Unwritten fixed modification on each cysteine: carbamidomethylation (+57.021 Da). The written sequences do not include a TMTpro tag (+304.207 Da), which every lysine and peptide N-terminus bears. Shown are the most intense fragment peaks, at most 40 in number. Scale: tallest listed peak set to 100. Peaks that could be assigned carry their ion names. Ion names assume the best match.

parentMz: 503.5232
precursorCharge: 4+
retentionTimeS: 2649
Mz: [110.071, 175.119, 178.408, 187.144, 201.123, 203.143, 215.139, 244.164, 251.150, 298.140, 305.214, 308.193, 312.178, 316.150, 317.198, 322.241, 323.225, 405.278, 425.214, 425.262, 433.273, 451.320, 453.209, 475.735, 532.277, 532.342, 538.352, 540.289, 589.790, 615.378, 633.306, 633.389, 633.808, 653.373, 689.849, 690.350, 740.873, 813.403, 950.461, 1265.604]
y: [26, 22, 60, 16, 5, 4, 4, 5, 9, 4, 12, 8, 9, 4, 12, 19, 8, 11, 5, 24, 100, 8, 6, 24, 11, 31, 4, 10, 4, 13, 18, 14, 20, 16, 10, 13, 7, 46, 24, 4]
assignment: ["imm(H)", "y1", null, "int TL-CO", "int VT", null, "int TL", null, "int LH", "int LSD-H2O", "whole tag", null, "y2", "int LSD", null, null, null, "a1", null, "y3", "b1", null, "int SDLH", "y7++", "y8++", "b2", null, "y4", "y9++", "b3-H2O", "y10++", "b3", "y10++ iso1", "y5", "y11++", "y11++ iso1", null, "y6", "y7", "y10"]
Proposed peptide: QVTLSDLHCLDLHR, 99%
PTMs: only the fixed ones | Chemical formula: C80[13C]7H144N24[15N]2O26S | Theoretical neutral mass: 2010.0641 Da | Explained intensity: 79% | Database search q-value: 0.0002 | From protein: Kelch domain-containing protein 4 (KLHDC4, Q8TBB5) | Protein positions: 457-470 | Organism: Homo sapiens | Neutral mass: 2010.064 Da

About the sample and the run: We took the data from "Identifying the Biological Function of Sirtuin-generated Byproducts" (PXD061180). Source species: Homo sapiens. Recorded for this sample: strain: HCT116; material: cell lysate; extract: soluble fraction after 48-58 °C heat gradient; multiplexed treatments: water control, O-acetyl-ADP-ribose, ADP-ribose, nicotinamide, NAD, AMP (1 mM each). Digestion of the proteins employed trypsin. These are HCD spectra acquired on Orbitrap Fusion Lumos.